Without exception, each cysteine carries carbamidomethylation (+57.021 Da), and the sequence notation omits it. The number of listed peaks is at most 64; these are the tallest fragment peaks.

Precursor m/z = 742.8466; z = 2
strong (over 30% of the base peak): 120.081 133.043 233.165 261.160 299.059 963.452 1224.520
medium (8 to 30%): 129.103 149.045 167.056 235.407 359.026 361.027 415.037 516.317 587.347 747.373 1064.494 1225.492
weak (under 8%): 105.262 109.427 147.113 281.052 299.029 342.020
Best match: IFCTSECAGQIAK, probability 0.99
Precursor error: -0.9 ppm | Backbone bonds with an ion: 7 of 12 | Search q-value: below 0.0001 | Taxon: Nitrososphaera viennensis | Stretches of unproven order: I1-F2, S5-E6, G9-A12
Peak identities: 147.113 is y_1; 516.317 is y_5; 587.347 is y_6; 747.373 is y_7; 963.452 is y_9; 1064.494 is y_10; 1224.520 is y_11; 261.160 is b_2; 129.103 is y_1-H2O; 233.165 is a_2; 120.081 is F immonium; 133.043 is C(cam) immonium

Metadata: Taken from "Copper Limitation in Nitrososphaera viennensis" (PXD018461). Sample from Nitrososphaera viennensis EN76. Recorded for this sample: strain: EN76; material: cells; treatment: copper limitation (TETA chelator); time: 13 days; extract: TRIzol protein extract. The protease used was trypsin. MS used: Q Exactive Plus. Fragments with a clear isotope pattern were recalculated as singly charged ions.